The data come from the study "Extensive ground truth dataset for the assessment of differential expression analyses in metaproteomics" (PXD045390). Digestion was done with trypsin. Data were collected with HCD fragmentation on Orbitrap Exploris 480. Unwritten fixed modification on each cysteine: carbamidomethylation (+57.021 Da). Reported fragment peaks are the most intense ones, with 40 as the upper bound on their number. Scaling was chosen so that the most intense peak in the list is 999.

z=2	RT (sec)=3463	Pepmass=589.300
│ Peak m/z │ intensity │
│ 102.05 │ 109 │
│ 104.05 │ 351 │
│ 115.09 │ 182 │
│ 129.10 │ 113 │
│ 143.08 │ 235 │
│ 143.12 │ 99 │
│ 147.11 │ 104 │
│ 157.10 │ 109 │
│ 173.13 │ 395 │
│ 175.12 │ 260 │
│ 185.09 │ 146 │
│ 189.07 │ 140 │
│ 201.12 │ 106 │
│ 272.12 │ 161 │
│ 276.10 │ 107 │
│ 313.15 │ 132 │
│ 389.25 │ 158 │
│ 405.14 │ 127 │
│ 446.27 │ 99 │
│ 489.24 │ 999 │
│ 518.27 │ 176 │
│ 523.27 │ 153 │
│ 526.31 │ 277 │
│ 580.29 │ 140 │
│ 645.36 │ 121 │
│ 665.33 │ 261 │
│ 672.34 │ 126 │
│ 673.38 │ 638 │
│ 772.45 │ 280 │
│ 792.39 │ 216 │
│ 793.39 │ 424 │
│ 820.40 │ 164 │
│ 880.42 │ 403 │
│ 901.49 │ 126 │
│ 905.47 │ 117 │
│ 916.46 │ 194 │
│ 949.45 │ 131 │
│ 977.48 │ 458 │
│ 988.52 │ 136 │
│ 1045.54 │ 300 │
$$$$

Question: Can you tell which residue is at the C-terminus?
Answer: Residue: arginine (R).

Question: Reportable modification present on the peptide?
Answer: Negative.

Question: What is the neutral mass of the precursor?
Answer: Using (m/z − 1.00728) × 2, the mass is 1176.585 Da.

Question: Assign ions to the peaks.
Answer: y1 = 175.12 | y5 = 518.27 | y6 = 665.33 | y8 = 793.39 | y9 = 880.42 | y10 = 977.48 | y10++ = 489.24 | b2 = 201.12 | a2 = 173.13 | parent-H2O++ = 580.29 | internal PS-CO = 157.10 | internal PS = 185.09 | internal PSGA = 313.15

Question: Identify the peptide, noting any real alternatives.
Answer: {"SLPSGAFASQGR": "95%"}
Looks chimeric with: MGSEVFHTLR (2+, m/z 588.80): b2 = 189.07 | b3 = 276.10 | y3 = 389.25 | b4 = 405.14 | y4 = 526.31 | y5 = 673.38 | y6 = 772.45 | y7 = 901.49 | y8 = 988.52 | y9 = 1045.54